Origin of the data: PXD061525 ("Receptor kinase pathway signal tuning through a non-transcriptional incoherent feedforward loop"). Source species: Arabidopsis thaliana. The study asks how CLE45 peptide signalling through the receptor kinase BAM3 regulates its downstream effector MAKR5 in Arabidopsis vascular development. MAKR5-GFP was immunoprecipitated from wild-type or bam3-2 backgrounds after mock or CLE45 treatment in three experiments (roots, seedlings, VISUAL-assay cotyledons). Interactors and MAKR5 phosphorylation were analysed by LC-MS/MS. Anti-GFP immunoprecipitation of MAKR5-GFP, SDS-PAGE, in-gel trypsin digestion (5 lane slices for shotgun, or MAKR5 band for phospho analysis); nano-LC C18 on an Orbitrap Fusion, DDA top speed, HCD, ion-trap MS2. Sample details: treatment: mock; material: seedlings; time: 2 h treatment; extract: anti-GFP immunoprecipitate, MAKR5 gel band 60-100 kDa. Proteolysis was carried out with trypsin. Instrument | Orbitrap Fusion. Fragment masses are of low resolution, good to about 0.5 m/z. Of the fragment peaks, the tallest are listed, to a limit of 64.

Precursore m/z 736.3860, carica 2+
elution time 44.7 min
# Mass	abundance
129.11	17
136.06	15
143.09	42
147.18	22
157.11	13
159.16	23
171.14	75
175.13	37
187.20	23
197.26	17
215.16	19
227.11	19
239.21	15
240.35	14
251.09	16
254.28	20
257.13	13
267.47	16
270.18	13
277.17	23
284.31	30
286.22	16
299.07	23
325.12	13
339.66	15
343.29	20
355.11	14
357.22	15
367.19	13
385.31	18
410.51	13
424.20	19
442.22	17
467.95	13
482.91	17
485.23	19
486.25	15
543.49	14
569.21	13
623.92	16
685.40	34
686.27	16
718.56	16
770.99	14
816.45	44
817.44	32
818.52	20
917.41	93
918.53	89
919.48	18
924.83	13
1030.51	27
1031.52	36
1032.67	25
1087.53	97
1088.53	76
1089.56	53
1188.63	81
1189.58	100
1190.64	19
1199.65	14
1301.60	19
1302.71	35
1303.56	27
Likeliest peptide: RPMSESKGLTTHK (0.80)
Fragment matches: 129.11 [a1 or y1-H2O], 147.18 [y1], 254.28 [b2], 284.31 [y2], 357.22 [a3], 367.19 [b3-H2O or y3-H2O], 385.31 [y3 or b3], 816.45 [b7], 1087.53 [y10], 1088.53 [y10 M+1], 1188.63 [b11]